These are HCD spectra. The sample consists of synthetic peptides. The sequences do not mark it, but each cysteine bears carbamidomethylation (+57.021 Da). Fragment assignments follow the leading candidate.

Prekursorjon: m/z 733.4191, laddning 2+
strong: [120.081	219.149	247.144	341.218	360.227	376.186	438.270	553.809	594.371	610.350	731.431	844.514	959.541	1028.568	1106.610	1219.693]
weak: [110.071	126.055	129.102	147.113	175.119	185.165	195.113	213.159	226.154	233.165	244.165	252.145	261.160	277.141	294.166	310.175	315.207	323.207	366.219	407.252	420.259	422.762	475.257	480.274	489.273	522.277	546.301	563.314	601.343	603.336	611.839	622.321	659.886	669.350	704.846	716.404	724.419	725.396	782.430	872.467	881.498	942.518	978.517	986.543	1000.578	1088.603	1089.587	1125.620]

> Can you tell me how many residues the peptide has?
Its length is 12 residues.

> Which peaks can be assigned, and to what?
{"b2": 247.144, "y4": 438.270, "a2": 219.149, "y9": 1106.610, "b8": 1028.568, "y10++": 610.350, "y6": 731.431, "y8": 959.541, "y5": 594.371, "y7": 844.514, "y10": 1219.693, "y3": 341.218, "F immonium": 120.081, "y9++": 553.809, "IFD internal": 376.186, "b3": 360.227, "y2": 244.165, "y1-H2O": 129.102, "HR internal": 294.166, "b5": 622.321, "b7": 872.467, "y7++": 422.762, "p-H2O++": 724.419, "IF-CO internal": 233.165, "PP internal": 195.113, "y11++": 659.886, "LHR internal": 407.252, "y4-H2O": 420.259, "y10-H2O++": 601.343, "VIFD internal": 475.257, "y8++": 480.274, "y1": 147.113, "DLHR internal": 522.277, "y9-NH3": 1089.587, "IF internal": 261.160, "y8-NH3": 942.518, "b9++": 563.314, "y2-H2O": 226.154, "y6++": 366.219, "a8": 1000.578, "IFDL internal": 489.273, "y9-H2O": 1088.603, "VI-CO internal": 185.165, "H immonium": 110.071, "b9": 1125.620, "b10++": 611.839, "VI internal": 213.159, "y3-H2O": 323.207}

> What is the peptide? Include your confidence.
FVIFDLHRPPPK (confidence 0.99)